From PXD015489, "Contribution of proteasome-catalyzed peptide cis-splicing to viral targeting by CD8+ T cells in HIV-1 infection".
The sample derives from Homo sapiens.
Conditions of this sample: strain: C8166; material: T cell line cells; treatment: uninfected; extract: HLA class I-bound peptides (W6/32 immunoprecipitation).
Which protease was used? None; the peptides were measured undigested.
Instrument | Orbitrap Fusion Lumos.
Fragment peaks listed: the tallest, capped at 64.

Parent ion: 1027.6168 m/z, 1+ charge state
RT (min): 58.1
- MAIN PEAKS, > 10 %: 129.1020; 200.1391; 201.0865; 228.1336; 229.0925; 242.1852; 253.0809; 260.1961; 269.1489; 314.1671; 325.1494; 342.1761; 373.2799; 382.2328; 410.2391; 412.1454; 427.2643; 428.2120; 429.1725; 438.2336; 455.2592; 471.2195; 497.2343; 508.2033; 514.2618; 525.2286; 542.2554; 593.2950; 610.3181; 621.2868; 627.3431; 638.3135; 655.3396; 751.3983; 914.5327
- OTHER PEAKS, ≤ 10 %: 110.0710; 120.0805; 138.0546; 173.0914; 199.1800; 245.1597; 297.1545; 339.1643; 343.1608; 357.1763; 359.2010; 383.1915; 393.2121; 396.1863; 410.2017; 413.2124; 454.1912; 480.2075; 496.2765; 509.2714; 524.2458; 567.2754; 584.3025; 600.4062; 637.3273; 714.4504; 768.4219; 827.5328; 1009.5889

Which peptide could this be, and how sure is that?
AEINNIIKI (confidence 0.99)

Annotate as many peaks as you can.
173.0914: a2
201.0865: b2
242.1852: y2-H2O
260.1961: y2
314.1671: b3
339.1643: EIN-H2O internal
342.1761: INN internal
357.1763: EIN internal
373.2799: y3
410.2017: b4-H2O
428.2120: b4
455.2592: INNI internal
471.2195: EINN internal
514.2618: a5
524.2458: b5-H2O
525.2286: b5-NH3
542.2554: b5
600.4062: y5
627.3431: a6
637.3273: b6-H2O
638.3135: b6-NH3
655.3396: b6
714.4504: y6
751.3983: b7-NH3
768.4219: b7
827.5328: y7